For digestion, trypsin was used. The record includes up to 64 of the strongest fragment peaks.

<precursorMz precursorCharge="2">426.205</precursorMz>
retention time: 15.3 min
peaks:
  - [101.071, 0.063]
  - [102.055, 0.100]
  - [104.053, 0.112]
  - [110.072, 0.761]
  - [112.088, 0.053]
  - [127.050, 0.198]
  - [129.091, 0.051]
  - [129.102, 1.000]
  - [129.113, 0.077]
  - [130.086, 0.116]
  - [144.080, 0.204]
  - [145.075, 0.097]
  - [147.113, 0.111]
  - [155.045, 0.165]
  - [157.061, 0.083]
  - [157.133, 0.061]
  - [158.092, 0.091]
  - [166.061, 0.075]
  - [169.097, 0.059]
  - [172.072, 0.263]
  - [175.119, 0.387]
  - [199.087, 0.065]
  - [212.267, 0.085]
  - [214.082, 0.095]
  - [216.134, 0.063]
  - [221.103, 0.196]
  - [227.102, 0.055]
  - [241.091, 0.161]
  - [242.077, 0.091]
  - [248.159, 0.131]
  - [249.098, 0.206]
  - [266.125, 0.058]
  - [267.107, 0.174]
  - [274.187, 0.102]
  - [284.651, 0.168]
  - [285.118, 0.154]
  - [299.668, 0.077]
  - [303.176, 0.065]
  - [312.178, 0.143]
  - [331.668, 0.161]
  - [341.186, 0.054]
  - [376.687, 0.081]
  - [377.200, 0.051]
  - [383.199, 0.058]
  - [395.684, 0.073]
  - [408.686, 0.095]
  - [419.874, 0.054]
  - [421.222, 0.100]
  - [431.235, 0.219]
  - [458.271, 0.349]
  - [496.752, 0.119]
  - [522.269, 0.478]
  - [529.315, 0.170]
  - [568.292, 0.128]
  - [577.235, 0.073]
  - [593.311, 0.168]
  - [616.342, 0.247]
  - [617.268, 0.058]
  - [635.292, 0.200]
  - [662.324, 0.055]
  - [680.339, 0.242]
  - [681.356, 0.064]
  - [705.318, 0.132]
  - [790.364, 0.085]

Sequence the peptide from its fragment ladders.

Neutral precursor mass: 850.395 Da, from m/z 426.205 at charge 2+.

Stepping through the y ions from the C-terminus, beginning from water plus a proton (19.018):
y1 175.119: +156.101 = R
y2 274.187: +99.068 = V
y3 421.222: +147.035 = M(+15.99)
y4 522.269: +101.047 = T
y5 593.311: +71.042 = A
y6 680.339: +87.028 = S
Last y ion to MH+: 171.06 = a gap (could be G + N, in either order)

These singly charged ions give only part of the sequence: (171.06 Da)SATM(ox)VR.

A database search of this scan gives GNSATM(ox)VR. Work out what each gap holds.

171.06 = GN (calculated 171.064)
Calculated mass 850.397 Da; observed 850.395 Da.

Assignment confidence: very strong, 99%
Annotation: 522.269 y4, 175.119 y1, 458.271 y4-CH4SO, 172.072 b2, 616.342 y6-CH4SO, 680.339 y6, 593.311 y5, 155.045 b2-NH3, 331.668 y6-H2O++, 241.091 b3-H2O, 104.053 immonium M, 274.187 y2, 421.222 y3, 242.077 b3-NH3, 158.092 y1-NH3, 129.113 immonium R, 662.324 y6-H2O, 112.088 immonium R-NH3